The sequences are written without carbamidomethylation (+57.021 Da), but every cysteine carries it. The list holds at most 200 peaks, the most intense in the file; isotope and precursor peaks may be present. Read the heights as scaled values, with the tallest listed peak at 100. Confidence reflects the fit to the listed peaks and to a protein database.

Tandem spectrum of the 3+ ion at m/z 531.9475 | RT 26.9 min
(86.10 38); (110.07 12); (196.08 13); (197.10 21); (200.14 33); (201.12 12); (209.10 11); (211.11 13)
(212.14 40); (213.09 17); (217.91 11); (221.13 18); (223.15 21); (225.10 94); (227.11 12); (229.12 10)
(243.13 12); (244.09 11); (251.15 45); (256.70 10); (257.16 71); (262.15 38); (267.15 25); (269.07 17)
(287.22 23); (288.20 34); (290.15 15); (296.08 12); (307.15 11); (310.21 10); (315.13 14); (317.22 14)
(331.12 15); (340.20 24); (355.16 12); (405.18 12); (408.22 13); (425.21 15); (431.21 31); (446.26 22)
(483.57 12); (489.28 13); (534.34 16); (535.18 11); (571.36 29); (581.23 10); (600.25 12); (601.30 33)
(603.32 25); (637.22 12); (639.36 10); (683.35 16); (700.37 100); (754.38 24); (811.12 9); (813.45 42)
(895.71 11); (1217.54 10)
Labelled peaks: y2 290.15, y4 489.28, y5 603.32, y6 700.37, y7 813.45, b2 225.10, b4 425.21, y6-NH3 683.35, a2 197.10, immonium L/I 86.10, immonium H 110.07
Peptide call: HSTVLENLPNKADR
Reliability: 0.99
Chemical formula: C67H112N22O23
Mass error: -4.0 ppm
Bonds covered: 7 of 13
Measured neutral mass: 1592.821 Da
Order taken from the database: H1-S2, T3-V4, L5-N7, K11-A12, D13-R14

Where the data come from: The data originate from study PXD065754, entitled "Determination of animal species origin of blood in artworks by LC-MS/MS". Conditions of this sample: extract: tryptic peptide digest. Protein digestion was performed with trypsin. Data acquired on timsTOF HT.